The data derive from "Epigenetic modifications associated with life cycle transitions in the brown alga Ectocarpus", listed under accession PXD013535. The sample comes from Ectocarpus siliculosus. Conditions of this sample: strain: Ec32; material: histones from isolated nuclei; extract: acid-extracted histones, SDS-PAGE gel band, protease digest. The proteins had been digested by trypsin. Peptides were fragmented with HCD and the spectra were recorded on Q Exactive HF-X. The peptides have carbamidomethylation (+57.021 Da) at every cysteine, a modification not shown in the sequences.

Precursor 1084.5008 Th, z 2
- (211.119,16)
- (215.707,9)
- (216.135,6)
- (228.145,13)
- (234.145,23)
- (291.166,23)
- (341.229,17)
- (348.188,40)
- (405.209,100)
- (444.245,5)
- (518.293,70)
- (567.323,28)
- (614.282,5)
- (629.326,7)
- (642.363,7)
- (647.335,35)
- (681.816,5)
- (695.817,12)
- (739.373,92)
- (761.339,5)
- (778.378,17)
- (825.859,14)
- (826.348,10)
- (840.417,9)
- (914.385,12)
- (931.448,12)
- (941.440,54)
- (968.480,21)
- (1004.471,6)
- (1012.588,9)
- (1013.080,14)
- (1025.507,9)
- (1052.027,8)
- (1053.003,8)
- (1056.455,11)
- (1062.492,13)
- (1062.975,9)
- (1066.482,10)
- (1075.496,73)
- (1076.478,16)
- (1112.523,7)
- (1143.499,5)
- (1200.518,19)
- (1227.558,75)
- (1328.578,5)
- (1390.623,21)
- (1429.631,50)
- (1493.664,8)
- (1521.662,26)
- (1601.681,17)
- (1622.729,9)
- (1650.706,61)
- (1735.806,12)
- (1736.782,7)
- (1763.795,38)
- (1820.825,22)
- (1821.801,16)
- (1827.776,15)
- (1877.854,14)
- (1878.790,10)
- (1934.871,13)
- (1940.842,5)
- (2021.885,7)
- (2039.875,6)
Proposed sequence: ARLPEGDTQGSDYMELGGGSK
Match confidence: 0.99
Runners-up: -
Precursor error: +0.9 ppm; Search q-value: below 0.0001; Taxon: Ectocarpus siliculosus; Neutral mass: 2166.987 Da; Stretches of unproven order: A1-R2, P4-E5, G6-D7
Ion assignments: 211.119 [b(2)-NH3]; 216.135 [y(2)-H2O]; 228.145 [b(2)]; 234.145 [y(2)]; 291.166 [y(3)]; 341.229 [b(3)]; 348.188 [y(4)]; 405.209 [y(5)]; 518.293 [y(6)]; 567.323 [b(5)]; 614.282 [b(12)++]; 629.326 [y(7)-H2O]; 647.335 [y(7)]; 695.817 [b(13)++]; 739.373 [b(7)]; 761.339 [b(14)++]; 778.378 [y(8)]; 825.859 [b(15)++]; 840.417 [b(8)]; 914.385 [y(18)++]; 941.440 [y(9)]; 968.480 [b(9)]; 1025.507 [b(10)]; 1056.455 [y(10)]; 1075.496 [precursor-H2O++]; 1112.523 [b(11)]; 1143.499 [y(11)]; 1200.518 [y(12)]; 1227.558 [b(12)]; 1328.578 [y(13)]; 1390.623 [b(13)]; 1429.631 [y(14)]; 1493.664 [a(14)]; 1521.662 [b(14)]; 1601.681 [y(16)]; 1650.706 [b(15)]; 1735.806 [a(16)]; 1763.795 [b(16)]; 1820.825 [b(17)]; 1827.776 [y(18)]; 1934.871 [b(19)]; 1940.842 [y(19)]; 2021.885 [b(20)]